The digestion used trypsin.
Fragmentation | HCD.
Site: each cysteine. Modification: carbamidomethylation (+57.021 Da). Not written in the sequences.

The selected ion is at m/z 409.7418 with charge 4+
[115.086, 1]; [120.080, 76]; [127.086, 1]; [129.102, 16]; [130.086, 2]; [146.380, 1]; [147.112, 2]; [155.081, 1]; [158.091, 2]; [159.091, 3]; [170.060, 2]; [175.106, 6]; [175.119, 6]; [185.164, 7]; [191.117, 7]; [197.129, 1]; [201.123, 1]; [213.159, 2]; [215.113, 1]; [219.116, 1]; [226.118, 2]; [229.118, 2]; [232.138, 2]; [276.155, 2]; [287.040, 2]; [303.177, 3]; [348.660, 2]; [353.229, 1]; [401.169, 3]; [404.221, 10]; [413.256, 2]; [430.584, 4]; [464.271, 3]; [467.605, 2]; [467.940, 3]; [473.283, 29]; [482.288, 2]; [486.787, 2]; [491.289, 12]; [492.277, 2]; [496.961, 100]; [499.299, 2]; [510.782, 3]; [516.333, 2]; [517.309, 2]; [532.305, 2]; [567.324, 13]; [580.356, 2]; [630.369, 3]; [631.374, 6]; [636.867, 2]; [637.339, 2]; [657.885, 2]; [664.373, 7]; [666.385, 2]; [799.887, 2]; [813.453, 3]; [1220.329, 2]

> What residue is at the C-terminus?
R = arginine.

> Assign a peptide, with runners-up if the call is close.
FAKRLAERFLTAGR [very high, 99%]

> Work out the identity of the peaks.
y1 = 175.12; y2 = 232.14; y3 = 303.18; y4 = 404.22; y5 = 517.31; y6 = 664.37; y9^2 = 510.78; y10^2 = 567.32; y11^3 = 430.58; y12^3 = 473.28; y13^3 = 496.96; b2 = 219.12; b8^2 = 486.79; y1-NH3 = 158.09; y2-NH3 = 215.11; y5-H2O = 499.30; y11-NH3^2 = 636.87; a2 = 191.12; imm. F = 120.08

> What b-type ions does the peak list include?
b2 and b8.

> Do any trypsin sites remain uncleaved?
Missed sites: 3, after K3, R4 and R8.